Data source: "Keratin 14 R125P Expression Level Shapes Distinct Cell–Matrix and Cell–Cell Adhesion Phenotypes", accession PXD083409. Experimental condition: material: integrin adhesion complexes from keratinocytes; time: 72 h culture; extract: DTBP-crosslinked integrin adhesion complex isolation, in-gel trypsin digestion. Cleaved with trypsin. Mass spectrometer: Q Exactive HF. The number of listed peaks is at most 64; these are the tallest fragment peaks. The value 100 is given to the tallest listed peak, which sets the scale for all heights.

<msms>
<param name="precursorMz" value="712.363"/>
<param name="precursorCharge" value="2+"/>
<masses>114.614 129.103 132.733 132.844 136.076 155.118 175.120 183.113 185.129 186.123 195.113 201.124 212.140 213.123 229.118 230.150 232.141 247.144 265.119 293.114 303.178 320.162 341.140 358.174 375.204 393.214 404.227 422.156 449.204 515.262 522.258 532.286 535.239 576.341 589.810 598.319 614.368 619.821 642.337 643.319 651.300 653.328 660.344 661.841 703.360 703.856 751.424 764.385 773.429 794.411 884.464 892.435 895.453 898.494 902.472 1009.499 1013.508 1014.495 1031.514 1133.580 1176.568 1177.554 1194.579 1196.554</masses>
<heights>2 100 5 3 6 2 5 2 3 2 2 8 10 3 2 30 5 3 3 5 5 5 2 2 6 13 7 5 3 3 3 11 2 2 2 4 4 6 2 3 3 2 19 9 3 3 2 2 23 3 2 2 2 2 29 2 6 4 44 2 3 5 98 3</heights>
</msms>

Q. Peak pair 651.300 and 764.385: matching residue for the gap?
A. The distance between the peaks is 113.085, which fits the residue mass of leucine or isoleucine (L/I), 113.084.

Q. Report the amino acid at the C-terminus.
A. Arginine (R).

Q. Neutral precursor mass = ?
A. 1422.711 Da. Working: subtract the proton mass 1.00728 from the m/z, then multiply by 2.

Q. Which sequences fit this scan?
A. TKYEELQQTAGR [very high, 99%]

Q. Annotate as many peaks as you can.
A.
ion	m/z
imm. Y	136.076
y(1)	175.120
b(2)-H2O	212.140
b(2)-NH3	213.123
b(2)	230.150
y(2)	232.141
internal-YE-CO	265.119
internal-YE	293.114
y(3)	303.178
internal-QQT	358.174
b(3)-H2O	375.204
b(3)	393.214
y(4)	404.227
internal-YEE	422.156
y(5)-NH3	515.262
b(4)	522.258
y(5)	532.286
internal-YEEL	535.239
y(6)-H2O	642.337
y(6)-NH3	643.319
b(5)	651.300
y(11)-NH3++	653.328
y(6)	660.344
y(11)++	661.841
p-H2O++	703.360
p-NH3++	703.856
b(6)	764.385
y(7)	773.429
y(8)-H2O	884.464
y(8)	902.472
y(9)-H2O	1013.508
y(9)-NH3	1014.495
y(9)	1031.514
y(10)-H2O	1176.568
y(10)-NH3	1177.554
y(10)	1194.579

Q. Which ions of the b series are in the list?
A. b2, b3, b4, b5 and b6.

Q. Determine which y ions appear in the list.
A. y1, y2, y3, y4, y5, y6, y7, y8, y9, y10 and y11.

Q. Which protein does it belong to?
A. Keratin, type II cytoskeletal 5 (KRT5, P13647), residues 363 to 374.